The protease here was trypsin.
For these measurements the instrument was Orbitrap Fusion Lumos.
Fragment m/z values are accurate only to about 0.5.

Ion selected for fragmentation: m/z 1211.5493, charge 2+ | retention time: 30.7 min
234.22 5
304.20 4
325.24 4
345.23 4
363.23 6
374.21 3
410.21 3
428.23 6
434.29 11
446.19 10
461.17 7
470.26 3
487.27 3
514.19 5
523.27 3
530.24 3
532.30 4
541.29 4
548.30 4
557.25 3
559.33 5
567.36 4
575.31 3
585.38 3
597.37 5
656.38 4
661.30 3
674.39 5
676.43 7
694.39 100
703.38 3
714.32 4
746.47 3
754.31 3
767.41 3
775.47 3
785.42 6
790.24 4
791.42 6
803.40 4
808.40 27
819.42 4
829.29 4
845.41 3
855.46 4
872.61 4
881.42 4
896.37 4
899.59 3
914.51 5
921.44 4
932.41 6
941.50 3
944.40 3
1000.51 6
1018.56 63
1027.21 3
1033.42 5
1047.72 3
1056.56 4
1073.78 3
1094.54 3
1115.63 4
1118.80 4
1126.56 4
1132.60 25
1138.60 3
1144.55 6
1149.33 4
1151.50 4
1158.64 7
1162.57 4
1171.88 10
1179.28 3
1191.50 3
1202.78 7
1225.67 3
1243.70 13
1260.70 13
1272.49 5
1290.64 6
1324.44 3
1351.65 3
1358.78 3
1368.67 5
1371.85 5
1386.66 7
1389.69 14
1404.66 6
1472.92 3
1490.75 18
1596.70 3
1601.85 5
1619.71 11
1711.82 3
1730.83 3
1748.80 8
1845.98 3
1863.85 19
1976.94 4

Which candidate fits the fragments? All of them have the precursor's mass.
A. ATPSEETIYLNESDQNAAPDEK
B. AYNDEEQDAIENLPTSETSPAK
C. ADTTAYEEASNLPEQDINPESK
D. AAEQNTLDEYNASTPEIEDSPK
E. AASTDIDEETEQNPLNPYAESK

E, namely AASTDIDEETEQNPLNPYAESK. Tally of matched b and y ions: 5 for A, 4 for B, 4 for C, 6 for D and 25 for E.

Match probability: 0.99
Assignments:
m/z 234.22: y2
m/z 363.23: y3
m/z 434.29: y4
m/z 597.37: y5
m/z 694.39: y6
m/z 808.40: y7
m/z 921.44: y8
m/z 1018.56: y9
m/z 1132.60: y10
m/z 1260.70: y11
m/z 1389.69: y12
m/z 1490.75: y13
m/z 1619.71: y14
m/z 1748.80: y15
m/z 1863.85: y16
m/z 1976.94: y17
m/z 446.19: b5
m/z 559.33: b6
m/z 674.39: b7
m/z 803.40: b8
m/z 932.41: b9
m/z 1033.42: b10
m/z 1162.57: b11
m/z 1290.64: b12
m/z 1404.66: b13
m/z 345.23: y3-18
m/z 676.43: y6-18
m/z 791.42: y7-17
m/z 1000.51: y9-18
m/z 1115.63: y10-17
m/z 1243.70: y11-17
m/z 1601.85: y14-18
m/z 1730.83: y15-18
m/z 428.23: b5-18
m/z 541.29: b6-18
m/z 656.38: b7-18
m/z 785.42: b8-18
m/z 914.51: b9-18
m/z 1144.55: b11-18
m/z 1272.49: b12-18
m/z 1386.66: b13-18
m/z 1596.70: b15-18
m/z 1711.82: b16-17
m/z 775.47: a8